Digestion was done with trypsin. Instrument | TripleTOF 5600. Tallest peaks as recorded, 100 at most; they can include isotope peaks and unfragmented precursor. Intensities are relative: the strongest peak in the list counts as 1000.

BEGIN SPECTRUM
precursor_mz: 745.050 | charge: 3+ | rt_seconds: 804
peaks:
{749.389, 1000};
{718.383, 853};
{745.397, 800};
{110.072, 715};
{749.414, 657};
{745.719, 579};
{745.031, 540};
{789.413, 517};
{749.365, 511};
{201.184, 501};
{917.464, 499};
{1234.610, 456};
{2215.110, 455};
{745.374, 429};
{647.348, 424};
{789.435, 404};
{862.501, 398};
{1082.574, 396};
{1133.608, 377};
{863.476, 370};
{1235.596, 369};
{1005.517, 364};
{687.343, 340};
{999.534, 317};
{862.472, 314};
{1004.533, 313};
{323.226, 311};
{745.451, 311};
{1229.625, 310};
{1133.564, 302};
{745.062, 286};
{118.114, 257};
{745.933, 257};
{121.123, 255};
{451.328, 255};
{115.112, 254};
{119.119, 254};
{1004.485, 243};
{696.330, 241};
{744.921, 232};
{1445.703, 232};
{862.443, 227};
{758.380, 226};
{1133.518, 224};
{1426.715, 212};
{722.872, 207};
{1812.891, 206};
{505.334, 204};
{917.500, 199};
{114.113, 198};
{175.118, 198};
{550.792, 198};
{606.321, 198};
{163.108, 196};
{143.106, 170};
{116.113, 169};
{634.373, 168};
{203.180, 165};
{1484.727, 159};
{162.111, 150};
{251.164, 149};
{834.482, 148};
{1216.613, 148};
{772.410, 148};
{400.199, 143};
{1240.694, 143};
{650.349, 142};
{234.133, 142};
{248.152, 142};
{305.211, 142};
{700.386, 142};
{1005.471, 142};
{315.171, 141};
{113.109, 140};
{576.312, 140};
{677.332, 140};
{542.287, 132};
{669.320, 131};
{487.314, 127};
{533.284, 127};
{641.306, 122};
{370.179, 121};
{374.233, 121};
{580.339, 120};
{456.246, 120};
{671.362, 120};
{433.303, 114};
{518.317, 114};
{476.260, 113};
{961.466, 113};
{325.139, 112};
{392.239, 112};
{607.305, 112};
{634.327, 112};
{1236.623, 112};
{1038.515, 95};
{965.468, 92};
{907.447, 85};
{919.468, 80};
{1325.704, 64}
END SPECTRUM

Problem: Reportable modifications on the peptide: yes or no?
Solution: Yes. Modification entry: an iTRAQ 8-plex tag on the N-terminus.

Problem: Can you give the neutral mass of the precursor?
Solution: Neutral mass: 2232.128 Da; formula: (m/z − 1.00728) × 3.

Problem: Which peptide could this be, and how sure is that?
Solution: [iTRAQ8plex]-SLEDLHTESGAAAATATQR [confident, 99%]

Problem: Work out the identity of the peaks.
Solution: imm H = 110.072 | tag reporter = 113.109 | tag reporter = 114.113 | tag reporter = 115.112 | tag reporter = 116.113 | tag reporter = 118.114 | tag reporter = 119.119 | y1 = 175.118 | intact tag = 305.211 | y6-H2O 2+ = 315.171 | b1 = 392.239 | b2-H2O = 487.314 | b2 = 505.334 | b7 2+ = 550.792 | y5 = 576.312 | b8-H2O 2+ = 606.321 | b3 = 634.373 | y6 = 647.348 | y14-H2O 2+ = 677.332 | b10 2+ = 687.343 | y7-H2O = 700.386 | y7 = 718.383 | b11 2+ = 722.872 | b12-H2O 2+ = 749.365 | b4 = 749.389 | b12 2+ = 758.380 | y8-NH3 = 772.410 | y8 = 789.413 | a5 = 834.482 | b5 = 862.472 | y10 = 917.464 | b6 = 999.534 | b7-H2O = 1082.574 | y12 = 1133.564 | y13-H2O = 1216.613 | b8 = 1229.625 | y13 = 1234.610 | b11-H2O = 1426.715 | y15 = 1484.727